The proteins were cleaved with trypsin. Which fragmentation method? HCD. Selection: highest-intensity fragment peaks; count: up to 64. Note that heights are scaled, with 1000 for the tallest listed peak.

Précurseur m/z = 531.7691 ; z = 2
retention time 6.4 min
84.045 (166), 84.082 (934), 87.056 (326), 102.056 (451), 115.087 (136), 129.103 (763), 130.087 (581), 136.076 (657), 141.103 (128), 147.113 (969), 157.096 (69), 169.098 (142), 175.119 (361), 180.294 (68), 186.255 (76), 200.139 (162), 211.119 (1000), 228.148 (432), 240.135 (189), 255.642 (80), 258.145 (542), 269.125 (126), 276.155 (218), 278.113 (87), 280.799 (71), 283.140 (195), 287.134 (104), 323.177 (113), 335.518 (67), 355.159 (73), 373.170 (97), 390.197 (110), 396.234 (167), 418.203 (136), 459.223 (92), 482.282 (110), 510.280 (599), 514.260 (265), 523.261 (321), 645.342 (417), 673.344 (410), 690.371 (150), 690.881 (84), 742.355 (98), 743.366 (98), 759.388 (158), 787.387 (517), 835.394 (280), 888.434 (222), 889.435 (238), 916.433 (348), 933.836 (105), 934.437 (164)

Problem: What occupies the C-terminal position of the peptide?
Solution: K, lysine.

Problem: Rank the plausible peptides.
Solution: ARPANYNEK
Estimated confidence: 0.99

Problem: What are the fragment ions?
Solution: 84.045: imm E-H2O; 84.082: imm K-NH3; 87.056: imm N; 102.056: imm E; 129.103: y1-H2O; 130.087: y1-NH3; 136.076: imm Y; 141.103: PA-CO internal; 147.113: y1; 169.098: PA internal; 211.119: b2-NH3; 228.148: b2; 255.642: b5 2+; 258.145: y2-H2O; 276.155: y2; 278.113: NY internal; 283.140: PAN internal; 373.170: y3-NH3; 390.197: y3; 396.234: b4; 418.203: y7 2+; 482.282: a5; 510.280: b5; 523.261: prec-NH3 2+; 673.344: b6; 759.388: a7; 787.387: b7; 835.394: y7; 888.434: a8; 889.435: a8 M+1; 916.433: b8

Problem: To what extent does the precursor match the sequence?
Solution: Error in ppm: -1.7 (calculated m/z 531.7700).

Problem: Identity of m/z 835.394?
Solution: Ion: y7. m/z: 835.394. Corresponds to the last 7 residues (PANYNEK), charge 1+.

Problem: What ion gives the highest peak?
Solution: Peak at m/z 211.119, assigned b2-NH3: the first 2 residues (AR), charge 1+ after loss of ammonia.